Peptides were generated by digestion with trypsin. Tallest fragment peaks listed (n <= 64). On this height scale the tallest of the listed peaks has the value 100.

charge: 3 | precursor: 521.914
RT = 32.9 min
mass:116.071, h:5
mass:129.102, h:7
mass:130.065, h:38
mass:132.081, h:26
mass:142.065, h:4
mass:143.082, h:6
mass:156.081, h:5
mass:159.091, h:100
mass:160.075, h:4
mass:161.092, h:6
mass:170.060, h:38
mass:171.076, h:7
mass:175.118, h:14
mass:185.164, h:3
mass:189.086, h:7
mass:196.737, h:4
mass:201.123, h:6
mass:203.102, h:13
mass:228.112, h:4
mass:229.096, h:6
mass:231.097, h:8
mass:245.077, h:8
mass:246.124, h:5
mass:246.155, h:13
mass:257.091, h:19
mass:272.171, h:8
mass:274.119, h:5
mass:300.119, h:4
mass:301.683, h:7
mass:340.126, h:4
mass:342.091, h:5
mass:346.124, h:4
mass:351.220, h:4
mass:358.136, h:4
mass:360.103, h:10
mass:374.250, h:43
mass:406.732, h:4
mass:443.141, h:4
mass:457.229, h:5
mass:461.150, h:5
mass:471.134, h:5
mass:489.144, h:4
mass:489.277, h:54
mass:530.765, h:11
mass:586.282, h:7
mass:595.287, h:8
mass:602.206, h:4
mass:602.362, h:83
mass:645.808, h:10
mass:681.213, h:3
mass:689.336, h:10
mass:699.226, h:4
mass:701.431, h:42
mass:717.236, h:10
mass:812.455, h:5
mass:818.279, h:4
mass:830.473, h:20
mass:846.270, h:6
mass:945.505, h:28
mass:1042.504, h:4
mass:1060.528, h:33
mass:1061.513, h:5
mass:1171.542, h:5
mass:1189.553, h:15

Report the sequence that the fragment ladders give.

Since the precursor at m/z 521.914 has charge 3+, its neutral mass is 1562.720 Da.

Reading the y ions from the C-terminus, with water plus a proton (19.018) as the start:
y1 175.118: +156.100 = R
y2 246.155: +71.037 = A
y3 374.250: +128.095 = K
y4 489.277: +115.027 = D
y5 602.362: +113.085 = L/I
y6 701.431: +99.069 = V
y7 830.473: +129.042 = E
y8 945.505: +115.032 = D
y9 1060.528: +115.023 = D
y10 1189.553: +129.025 = E
From the last y ion up to MH+: 374.17 = an open gap

Result: [374.17 Da]EDDEVLDKAR, incomplete where a mass is shown. Any L could be I.

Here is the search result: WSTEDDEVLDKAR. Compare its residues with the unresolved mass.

- WST: calculated 374.159, observed 374.17
Whole peptide: calculated 1562.721 Da, measured 1562.720.

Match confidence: confident
Fragment matches:
175.118  y1
246.155  y2
374.250  y3
489.277  y4
602.362  y5
301.683  y5^2
701.431  y6
351.220  y6^2
830.473  y7
945.505  y8
1060.528  y9
530.765  y9^2
1189.553  y10
595.287  y10^2
645.808  y11^2
689.336  y12^2
274.119  b2
812.455  y7-18
406.732  y7-18^2
1042.504  y9-18
1171.542  y10-18
586.282  y10-18^2
246.124  a2
161.092  internal-ST-28
171.076  internal-ST-18
189.086  internal-ST
203.102  internal-TE-28
231.097  internal-TE
245.077  internal-ED
342.091  internal-EDD-18
346.124  internal-TED
360.103  internal-EDD
457.229  internal-DEVL
461.150  internal-TEDD
489.144  internal-EDDE
159.091  immonium W